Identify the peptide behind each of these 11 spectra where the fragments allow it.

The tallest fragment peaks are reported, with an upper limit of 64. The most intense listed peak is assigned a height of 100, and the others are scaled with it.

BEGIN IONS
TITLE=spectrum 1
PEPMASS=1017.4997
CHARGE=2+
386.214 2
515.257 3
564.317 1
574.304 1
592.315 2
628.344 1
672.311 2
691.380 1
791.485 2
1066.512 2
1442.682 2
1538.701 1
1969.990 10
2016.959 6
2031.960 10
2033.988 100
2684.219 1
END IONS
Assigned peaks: 2033.988 is precursor, 515.257 is y4, 386.214 is y3, 672.311 is y11^2+, 592.315 is b5, 1442.682 is y12, 1066.512 is y9, 628.344 is y5, 574.304 is b5-H2O, 564.317 is a5, 691.380 is b6
Top hit: MTVLFVYNGPHM(+15.99)LEPNR (prob. 0.90)
Share of listed intensity explained: 80%; Taxon: Mus musculus

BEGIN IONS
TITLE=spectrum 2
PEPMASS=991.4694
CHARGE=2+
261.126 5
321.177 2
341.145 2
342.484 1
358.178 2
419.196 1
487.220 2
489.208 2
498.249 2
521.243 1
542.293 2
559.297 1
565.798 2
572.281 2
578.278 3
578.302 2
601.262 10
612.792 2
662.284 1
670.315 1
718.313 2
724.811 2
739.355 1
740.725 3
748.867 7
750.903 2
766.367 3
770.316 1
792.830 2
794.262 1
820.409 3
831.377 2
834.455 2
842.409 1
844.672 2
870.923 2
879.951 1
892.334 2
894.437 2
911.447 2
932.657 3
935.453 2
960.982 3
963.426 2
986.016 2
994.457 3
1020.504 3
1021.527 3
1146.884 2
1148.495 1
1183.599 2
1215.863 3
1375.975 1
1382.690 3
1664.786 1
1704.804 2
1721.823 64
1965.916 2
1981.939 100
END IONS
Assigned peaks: 1981.939 is precursor, 1721.823 is y16, 601.262 is b5, 261.126 is b2, 1020.504 is y10, 1183.599 is y11, 1704.804 is y16-NH3, 341.145 is int. PEN, 834.455 is y8, 358.178 is b3, 321.177 is y3, 487.220 is b4, 739.355 is y14-H2O^2+, 1148.495 is b10
Top hit: LM(+15.99)PENPTYGETAIEVSSK (prob. 0.90)
Share of listed intensity explained: 67%; Taxon: Mus musculus

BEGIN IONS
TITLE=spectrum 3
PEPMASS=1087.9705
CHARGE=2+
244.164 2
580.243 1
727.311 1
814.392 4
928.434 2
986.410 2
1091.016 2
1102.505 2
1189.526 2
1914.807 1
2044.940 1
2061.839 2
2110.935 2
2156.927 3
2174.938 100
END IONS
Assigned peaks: 2174.938 is precursor, 814.392 is y7, 986.410 is b8, 1189.526 is y11, 1102.505 is y10, 244.164 is y2, 2061.839 is y18, 928.434 is y8, 727.311 is b6, 580.243 is b5, 1914.807 is y17
Top hit: IM(+15.99)GFDFC(+57.02)VSSSNPSEQEPK (prob. 0.90)
Share of listed intensity explained: 94%; Taxon: Mus musculus

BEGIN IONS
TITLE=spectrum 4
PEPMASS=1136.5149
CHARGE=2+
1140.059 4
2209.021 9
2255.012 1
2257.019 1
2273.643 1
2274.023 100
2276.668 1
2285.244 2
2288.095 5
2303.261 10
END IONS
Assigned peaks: -
Top hit: GPEYLTQM(+15.99)WHFM(+15.99)C(+57.02)DALIK (prob. 0.60); else another sequence or form (prob. 0.40)

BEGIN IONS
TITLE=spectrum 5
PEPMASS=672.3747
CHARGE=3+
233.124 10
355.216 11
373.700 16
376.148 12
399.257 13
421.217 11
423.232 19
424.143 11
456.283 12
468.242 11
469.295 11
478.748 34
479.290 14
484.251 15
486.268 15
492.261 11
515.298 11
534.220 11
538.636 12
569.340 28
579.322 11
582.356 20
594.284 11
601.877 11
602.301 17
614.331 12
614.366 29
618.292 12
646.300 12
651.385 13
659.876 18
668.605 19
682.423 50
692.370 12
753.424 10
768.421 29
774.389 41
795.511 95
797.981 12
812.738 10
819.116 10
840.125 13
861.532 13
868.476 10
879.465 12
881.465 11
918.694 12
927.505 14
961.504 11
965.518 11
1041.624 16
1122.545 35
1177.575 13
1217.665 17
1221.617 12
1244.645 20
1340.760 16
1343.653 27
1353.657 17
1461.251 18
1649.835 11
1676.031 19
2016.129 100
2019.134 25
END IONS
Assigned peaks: 795.511 is y7, 682.423 is y6, 774.389 is b6, 478.748 is b8-H2O^2+, 614.366 is b5, 569.340 is y5, 602.301 is b10-NH3^2+, 1041.624 is y9, 486.268 is int. LSWV, 692.370 is y12-H2O^2+, 515.298 is b4
Top hit: KLSWVC(+57.02)LSM(+15.99)VILTHALK (prob. 0.90)
Share of listed intensity explained: 29%; Taxon: Mus musculus

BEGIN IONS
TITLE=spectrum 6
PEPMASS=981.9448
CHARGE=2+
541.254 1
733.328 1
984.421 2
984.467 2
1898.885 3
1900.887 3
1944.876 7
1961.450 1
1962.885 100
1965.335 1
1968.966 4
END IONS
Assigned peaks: 1962.885 is precursor, 984.421 is y7, 541.254 is y4
Top hit: HTLVM(+15.99)FYAPWC(+57.02)PHC(+57.02)K (prob. 0.60); else another sequence or form (prob. 0.40)

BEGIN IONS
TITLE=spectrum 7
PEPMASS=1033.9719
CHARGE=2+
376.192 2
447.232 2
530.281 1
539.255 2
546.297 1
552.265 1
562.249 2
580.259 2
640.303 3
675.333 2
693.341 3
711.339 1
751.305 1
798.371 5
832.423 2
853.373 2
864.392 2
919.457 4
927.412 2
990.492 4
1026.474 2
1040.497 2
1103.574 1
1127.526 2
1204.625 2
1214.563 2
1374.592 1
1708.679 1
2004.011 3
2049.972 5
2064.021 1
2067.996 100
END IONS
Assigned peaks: 798.371 is y7, 693.341 is b6, 640.303 is y5, 562.249 is b5-H2O, 1214.563 is y11, 539.255 is y4, 376.192 is y3, 1040.497 is y9, 853.373 is b7, 927.412 is y8, 1127.526 is y10, 580.259 is b5, 675.333 is b6-H2O, 552.265 is a5, 1374.592 is y12, 711.339 is y6
Top hit: YSESLLC(+57.02)SSLESATYSNR (prob. 0.99)
Share of listed intensity explained: 20%; Taxon: Mus musculus

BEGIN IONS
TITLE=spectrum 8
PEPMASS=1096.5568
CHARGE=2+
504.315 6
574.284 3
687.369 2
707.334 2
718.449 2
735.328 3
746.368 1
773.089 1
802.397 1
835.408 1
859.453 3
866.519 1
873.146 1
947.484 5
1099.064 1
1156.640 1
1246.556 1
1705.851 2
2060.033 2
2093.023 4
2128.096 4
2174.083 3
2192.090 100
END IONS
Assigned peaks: 2192.090 is precursor, 504.315 is y4, 2093.023 is y18, 574.284 is b5, 718.449 is y6, 687.369 is b6, 802.397 is b7, 1156.640 is y10
Top hit: VPDVYIDSM(+15.99)GYAFTLPLFK (prob. 0.90)
Share of listed intensity explained: 79%; Taxon: Mus musculus

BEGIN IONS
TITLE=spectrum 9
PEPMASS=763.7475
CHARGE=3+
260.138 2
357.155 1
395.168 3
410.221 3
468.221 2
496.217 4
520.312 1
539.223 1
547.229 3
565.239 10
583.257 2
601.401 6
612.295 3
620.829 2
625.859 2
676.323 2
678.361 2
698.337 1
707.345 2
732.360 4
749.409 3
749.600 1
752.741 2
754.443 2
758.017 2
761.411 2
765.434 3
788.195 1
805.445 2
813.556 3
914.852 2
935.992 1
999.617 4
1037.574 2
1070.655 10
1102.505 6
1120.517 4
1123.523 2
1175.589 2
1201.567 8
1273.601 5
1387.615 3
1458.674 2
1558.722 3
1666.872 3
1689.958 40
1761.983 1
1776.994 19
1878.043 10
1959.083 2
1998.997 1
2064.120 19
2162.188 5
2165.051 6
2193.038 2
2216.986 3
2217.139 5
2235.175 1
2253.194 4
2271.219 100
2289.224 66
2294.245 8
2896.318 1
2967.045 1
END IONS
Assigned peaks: 2289.224 is precursor, 1689.958 is y16, 1776.994 is y17, 2064.120 is y19, 1070.655 is y10, 1878.043 is y18, 1201.567 is b11-H2O, 1102.505 is b10-H2O, 601.401 is y5, 1273.601 is b12-NH3, 1120.517 is b10, 999.617 is y9, 496.217 is b4-NH3, 395.168 is b3-NH3, 1558.722 is b15-NH3, 813.556 is y7, 1458.674 is b14-H2O
Top hit: QPWTSPASQHVAGEVLSLLLR (prob. 0.90)
Share of listed intensity explained: 50%; Taxon: Mus musculus

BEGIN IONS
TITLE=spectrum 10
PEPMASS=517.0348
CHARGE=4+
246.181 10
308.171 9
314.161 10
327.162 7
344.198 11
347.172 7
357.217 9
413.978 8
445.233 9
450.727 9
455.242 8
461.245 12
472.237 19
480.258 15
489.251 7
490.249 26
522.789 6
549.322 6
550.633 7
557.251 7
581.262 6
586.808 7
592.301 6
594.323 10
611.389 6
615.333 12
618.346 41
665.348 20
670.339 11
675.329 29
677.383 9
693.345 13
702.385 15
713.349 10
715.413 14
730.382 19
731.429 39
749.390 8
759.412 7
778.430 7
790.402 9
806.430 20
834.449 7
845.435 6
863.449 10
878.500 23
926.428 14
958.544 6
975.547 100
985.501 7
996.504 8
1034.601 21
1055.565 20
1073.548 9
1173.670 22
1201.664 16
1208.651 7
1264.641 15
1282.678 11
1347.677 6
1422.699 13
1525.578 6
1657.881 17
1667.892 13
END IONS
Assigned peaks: 975.547 is y8, 618.346 is y5, 731.429 is y6, 490.249 is y4, 878.500 is y7, 472.237 is y4-H2O, 1667.892 is y14, 594.323 is b11^2+, 246.181 is y2, 308.171 is int. LHG, 445.233 is int. LHGH, 357.217 is y3-H2O, 1073.548 is b10-NH3, 834.449 is y14^2+, 489.251 is b9^2+
Top hit: NGLLHGHFTLPFLKDEVK (prob. 0.90)
Share of listed intensity explained: 38%; Taxon: Mus musculus

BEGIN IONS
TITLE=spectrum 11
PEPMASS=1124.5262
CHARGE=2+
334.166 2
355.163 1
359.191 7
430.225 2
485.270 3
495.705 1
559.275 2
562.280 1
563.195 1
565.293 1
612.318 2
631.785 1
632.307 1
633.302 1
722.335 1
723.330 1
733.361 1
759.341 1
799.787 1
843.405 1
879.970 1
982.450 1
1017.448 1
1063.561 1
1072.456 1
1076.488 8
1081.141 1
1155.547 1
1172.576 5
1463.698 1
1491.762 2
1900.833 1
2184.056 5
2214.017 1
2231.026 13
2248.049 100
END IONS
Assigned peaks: 2248.049 is precursor, 1076.488 is y9, 359.191 is y3, 1172.576 is b11, 485.270 is b5, 430.225 is y4, 559.275 is y5, 1155.547 is b11-NH3, 1017.448 is y18^2+, 722.335 is y6, 632.307 is b6
Top hit: TLAQAM(+15.99)LNNAQPEQYEAPDK (prob. 0.90)
Share of listed intensity explained: 73%; Taxon: Mus musculus

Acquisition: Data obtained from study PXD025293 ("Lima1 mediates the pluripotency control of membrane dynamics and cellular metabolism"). The sample analysed here came from Mus musculus. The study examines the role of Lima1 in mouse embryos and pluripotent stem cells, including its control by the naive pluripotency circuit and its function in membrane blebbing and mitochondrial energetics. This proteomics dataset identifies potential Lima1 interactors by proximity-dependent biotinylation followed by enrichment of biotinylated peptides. Digestion protease: trypsin. Instrument of acquisition: timsTOF Pro. Peaks come from MaxQuant's processed lists, in which most multiply charged fragments are given as 1+.